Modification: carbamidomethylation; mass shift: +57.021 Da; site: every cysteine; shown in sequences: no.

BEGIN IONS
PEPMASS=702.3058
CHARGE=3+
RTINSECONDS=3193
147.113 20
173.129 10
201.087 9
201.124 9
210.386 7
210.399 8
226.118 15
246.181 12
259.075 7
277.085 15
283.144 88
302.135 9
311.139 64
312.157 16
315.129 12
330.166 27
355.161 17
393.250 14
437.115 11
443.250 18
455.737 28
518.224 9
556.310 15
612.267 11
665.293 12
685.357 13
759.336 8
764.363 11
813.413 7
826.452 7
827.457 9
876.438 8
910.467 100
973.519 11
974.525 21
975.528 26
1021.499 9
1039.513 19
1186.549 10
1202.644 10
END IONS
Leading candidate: YFVSDFCM[Oxidation]EPQEYFVK
Conf.: 99%
Molecular formula: C98H133N19O29S2
Calculated mass: 2103.8958 Da
Error: -0.1 ppm
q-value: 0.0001
Protein match: Photosystem II extrinsic protein O (psbO, P10549)
Position in protein: 67-82
Neutral mass: 2103.896 Da
What each peak is:
y(1)	147.113
internal PQ	226.118
y(2)	246.181
internal M[Oxidation]E-H2O	259.075
internal M[Oxidation]E	277.085
a(2)	283.144
internal VSD	302.135
b(2)	311.139
internal EPQ	355.161
y(3)	393.250
internal CM[Oxidation]E	437.115
y(7)++	455.737
internal PQEY	518.224
y(4)	556.310
b(5)	612.267
internal PQEYF	665.293
y(5)	685.357
b(6)	759.336
internal PQEYFV	764.363
y(6)	813.413
y(7)	910.467
y(8)-H2O	1021.499
y(8)	1039.513
y(9)	1186.549

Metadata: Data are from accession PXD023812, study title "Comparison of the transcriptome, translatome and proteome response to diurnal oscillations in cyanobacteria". Source organism: Synechocystis sp. PCC 6803 substr. GT-I. The sample: strain: PCC 6803 substrain GT-I; material: cells; medium: BG-11; setting: turbidostat photobioreactor, artificial day-night light regime, 7% CO2. Protease for the digest: trypsin. Acquisition details: instrument Q Exactive HF, fragmentation HCD.